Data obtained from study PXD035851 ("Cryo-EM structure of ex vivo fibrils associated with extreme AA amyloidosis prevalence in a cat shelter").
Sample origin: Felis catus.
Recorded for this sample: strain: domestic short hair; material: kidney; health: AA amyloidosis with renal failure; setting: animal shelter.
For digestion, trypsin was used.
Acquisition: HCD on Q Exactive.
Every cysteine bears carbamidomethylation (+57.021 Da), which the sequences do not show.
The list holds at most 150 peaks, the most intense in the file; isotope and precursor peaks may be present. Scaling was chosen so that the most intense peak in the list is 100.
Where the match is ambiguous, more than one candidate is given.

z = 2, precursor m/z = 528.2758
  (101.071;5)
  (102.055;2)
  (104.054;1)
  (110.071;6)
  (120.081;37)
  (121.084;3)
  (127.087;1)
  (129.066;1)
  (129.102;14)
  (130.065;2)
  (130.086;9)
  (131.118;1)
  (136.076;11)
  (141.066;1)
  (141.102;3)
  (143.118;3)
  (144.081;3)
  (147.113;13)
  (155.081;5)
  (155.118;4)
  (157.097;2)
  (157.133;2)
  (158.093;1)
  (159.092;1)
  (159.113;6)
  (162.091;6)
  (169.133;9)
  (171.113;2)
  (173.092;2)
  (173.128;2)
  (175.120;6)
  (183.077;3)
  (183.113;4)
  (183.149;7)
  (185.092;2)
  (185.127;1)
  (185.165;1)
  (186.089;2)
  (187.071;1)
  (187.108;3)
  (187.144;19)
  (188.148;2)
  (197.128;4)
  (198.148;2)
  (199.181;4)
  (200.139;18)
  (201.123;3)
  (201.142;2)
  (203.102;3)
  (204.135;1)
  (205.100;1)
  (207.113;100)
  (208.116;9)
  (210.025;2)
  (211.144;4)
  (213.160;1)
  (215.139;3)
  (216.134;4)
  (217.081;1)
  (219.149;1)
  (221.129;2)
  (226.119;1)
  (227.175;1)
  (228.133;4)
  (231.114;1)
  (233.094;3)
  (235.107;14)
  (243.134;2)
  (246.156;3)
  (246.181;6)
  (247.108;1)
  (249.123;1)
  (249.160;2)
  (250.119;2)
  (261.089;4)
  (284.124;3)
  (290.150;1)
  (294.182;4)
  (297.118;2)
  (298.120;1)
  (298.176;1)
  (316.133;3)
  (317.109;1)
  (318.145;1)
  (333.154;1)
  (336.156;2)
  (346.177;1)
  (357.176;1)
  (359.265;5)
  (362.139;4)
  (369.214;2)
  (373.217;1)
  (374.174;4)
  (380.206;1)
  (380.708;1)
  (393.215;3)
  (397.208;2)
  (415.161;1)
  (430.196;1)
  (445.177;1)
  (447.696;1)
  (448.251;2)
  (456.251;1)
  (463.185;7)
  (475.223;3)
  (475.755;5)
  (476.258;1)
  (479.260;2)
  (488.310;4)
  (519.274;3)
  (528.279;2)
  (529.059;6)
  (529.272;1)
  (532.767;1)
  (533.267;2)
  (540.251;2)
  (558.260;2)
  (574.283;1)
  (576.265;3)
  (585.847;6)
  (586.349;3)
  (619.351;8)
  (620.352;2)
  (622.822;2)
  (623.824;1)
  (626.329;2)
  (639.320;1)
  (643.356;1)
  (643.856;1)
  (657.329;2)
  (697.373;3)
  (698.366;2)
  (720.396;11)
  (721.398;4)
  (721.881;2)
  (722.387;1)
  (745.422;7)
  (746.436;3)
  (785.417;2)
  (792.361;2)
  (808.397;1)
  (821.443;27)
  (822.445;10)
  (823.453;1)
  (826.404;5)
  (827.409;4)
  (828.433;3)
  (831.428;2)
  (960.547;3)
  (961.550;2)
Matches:
  SFTTMELVK (99%)
Precursor error: +0.2 ppm
Bond coverage: 7 of 8
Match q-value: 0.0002
Protein match: Endoribonuclease LACTB2 (LACTB2, A0ABI7W6X0)
Position in protein: 235-243
Taxon: Felis catus
Precursor neutral mass: 1054.537 Da
Stretches of unproven order: S1-F2
Labelled peaks: imm E 102.055, imm M 104.054, imm F 120.081, imm F iso1 121.084, y1-H2O 129.102, y1-NH3 130.086, y1 147.113, int TT-H2O 185.092, int LV-CO 185.165, int TT 203.102, int TM-CO 205.100, a2 207.113, a2 iso1 208.116, int LV 213.160, int EL-CO 215.139, int FT-CO 221.129, int FT-H2O 231.114, int TM 233.094, b2 235.107, int EL 243.134, y2 246.181, int FT 249.123, int ME 261.089, b3-H2O 318.145, b3 336.156, y3 359.265, int TME 362.139, int MEL 374.174, int TTME 463.185, int TMEL 475.223, y8-H2O++ 475.755, y8-H2O++ iso1 476.258, y4 488.310, p-H2O++ 519.274, p++ 528.279, y5 619.351, y5 iso1 620.352, y6 720.396, y6 iso1 721.398, b7-H2O 792.361, y7 821.443, y7 iso1 822.445, y7 iso2 823.453